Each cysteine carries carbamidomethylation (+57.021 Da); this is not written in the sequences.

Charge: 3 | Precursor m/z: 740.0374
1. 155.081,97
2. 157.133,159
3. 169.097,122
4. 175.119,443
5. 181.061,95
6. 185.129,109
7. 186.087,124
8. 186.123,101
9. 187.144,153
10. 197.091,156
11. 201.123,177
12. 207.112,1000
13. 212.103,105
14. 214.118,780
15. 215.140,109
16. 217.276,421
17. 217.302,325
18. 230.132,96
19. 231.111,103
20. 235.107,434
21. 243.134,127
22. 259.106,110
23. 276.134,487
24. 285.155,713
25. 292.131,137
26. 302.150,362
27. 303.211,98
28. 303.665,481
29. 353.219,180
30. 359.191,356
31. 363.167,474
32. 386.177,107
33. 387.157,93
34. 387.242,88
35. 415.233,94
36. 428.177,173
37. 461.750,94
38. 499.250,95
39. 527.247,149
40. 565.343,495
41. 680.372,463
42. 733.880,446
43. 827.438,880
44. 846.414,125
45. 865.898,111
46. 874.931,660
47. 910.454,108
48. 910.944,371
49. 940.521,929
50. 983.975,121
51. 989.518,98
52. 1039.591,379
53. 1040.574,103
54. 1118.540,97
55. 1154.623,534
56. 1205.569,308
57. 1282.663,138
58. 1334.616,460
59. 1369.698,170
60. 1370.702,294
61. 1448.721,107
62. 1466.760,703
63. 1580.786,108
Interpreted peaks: 175.119: y1 | 303.211: y2 | 565.343: y4 | 680.372: y5 | 827.438: y6 | 940.521: y7 | 1039.591: y8 | 1154.623: y9 | 1282.663: y10 | 1369.698: y11 | 1466.760: y12 | 733.880: y12++ | 1580.786: y13 | 235.107: b2 | 363.167: b3 | 846.414: y14-NH3++ | 983.975: y16-NH3++ | 207.112: a2 | 212.103: int(NP) | 276.134: int(QF) | 292.131: int(YQ) | 428.177: int(PSQD) | 527.247: int(PSQDV)
Best match: AYQFQNPSQDVIFDYVKR
Chance of being right: 99%
Other candidates: none in contention
Modified residues: none | Mass error: +2.2 ppm | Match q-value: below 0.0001 | Protein's organism: Streptococcus mutans | Measured neutral mass: 2217.090 Da | Order not shown by the fragments: A1-Y2, F4-Q5, Y15-V16

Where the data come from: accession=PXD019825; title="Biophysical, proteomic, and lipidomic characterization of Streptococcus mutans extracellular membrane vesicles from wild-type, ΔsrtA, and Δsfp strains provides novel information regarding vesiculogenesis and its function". Organism of origin: Streptococcus mutans serotype C. The peptides come from proteins digested with trypsin. The instrument was Q Exactive HF.